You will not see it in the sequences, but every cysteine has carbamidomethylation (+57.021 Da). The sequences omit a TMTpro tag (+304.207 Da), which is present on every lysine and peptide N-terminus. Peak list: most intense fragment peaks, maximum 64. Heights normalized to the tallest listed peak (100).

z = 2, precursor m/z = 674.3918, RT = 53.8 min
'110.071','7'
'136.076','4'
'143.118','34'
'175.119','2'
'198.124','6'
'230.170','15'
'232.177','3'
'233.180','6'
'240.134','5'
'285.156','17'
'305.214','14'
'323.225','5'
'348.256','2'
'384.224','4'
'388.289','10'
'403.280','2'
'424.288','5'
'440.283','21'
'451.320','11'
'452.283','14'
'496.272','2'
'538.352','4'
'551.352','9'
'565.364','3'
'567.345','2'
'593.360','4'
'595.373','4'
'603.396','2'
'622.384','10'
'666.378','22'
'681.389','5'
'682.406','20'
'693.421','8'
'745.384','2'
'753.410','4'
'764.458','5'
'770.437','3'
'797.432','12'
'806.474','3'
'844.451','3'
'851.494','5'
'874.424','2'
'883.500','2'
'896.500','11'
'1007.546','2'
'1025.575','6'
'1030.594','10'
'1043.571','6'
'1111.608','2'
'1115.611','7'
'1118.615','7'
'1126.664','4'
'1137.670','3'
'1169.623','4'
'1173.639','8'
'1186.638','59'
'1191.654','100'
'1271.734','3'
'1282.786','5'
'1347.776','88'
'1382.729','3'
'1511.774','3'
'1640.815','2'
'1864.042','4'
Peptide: FVDSKSG 95%
Modified residues: only the fixed ones
Cleavages seen: 5 of 6
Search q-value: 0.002
Measured neutral mass: 1346.769 Da
Fragment annotation:
* 305.214 = whole tag
* 424.288 = a1
* 452.283 = b1
* 551.352 = b2
* 593.360 = b5(2+)
* 595.373 = y3
* 666.378 = b3
* 682.406 = y4
* 753.410 = b4
* 797.432 = y5
* 896.500 = y6
* 1347.776 = parent

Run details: Sampled organism(s): Rattus norvegicus. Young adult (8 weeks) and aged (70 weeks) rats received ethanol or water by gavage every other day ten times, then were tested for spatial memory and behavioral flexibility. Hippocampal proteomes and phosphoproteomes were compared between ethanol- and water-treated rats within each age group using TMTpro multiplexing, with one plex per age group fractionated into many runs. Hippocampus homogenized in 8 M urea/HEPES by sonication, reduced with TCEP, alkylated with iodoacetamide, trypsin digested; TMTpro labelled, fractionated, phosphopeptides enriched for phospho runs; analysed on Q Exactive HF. The proteins had been digested by trypsin. Data acquired on Q Exactive HF.